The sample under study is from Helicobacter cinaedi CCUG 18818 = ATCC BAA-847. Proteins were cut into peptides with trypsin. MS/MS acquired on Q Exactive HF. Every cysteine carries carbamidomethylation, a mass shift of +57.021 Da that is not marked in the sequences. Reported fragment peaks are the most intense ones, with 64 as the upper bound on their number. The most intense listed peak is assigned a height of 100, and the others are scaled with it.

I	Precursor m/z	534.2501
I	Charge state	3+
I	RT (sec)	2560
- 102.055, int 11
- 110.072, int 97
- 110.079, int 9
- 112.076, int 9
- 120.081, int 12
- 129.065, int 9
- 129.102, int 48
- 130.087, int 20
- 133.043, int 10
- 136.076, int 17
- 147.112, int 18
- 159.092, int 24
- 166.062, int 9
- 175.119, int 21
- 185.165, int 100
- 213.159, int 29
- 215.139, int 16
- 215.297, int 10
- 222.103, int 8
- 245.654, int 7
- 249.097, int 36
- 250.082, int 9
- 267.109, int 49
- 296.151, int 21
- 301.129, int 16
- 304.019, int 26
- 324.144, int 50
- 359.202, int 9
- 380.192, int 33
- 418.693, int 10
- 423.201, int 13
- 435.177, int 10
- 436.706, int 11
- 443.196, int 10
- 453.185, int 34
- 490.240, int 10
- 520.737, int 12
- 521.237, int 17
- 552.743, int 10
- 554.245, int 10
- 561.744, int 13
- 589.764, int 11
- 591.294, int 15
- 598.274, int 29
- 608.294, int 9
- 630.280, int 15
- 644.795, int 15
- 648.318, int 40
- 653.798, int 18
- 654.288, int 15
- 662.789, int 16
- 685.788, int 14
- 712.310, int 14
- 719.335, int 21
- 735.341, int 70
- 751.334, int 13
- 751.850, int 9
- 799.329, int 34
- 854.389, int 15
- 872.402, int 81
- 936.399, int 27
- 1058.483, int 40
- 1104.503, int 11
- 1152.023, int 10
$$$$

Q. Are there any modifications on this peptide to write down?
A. Yep: oxidation on M12.

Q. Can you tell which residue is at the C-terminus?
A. Arginine (R)

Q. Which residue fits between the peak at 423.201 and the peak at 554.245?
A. Peak-to-peak difference 131.044; matches methionine (M), residue mass 131.040.

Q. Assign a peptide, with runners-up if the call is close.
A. VLEHWHSGTMTM(+15.99)R
Confidence in the match: fairly confident

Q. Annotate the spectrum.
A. 102.055: Imm-E | 110.072: Imm-H | 159.092: Imm-W | 175.119: y1 | 185.165: a2 | 213.159: b2 | 359.202: y3-CH4SO | 380.192: internal LEH | 423.201: y3 | 435.177: internal EHW-H2O | 453.185: internal EHW | 490.240: y4-CH4SO | 552.743: y9-H2O++ | 554.245: y4 | 561.744: y9++ | 591.294: y5-CH4SO | 598.274: y10-CH4SO++ | 630.280: y10++ | 685.788: y11-H2O++ | 712.310: y6 | 719.335: y12-CH4SO++ | 735.341: y7-CH4SO | 751.334: y12++ | 872.402: y8-CH4SO | 936.399: y8 | 1058.483: y9-CH4SO

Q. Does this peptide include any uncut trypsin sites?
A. No site was missed.

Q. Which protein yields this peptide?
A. Nitrate reductase (napA, A0AAI8QH72), residues 830 to 842.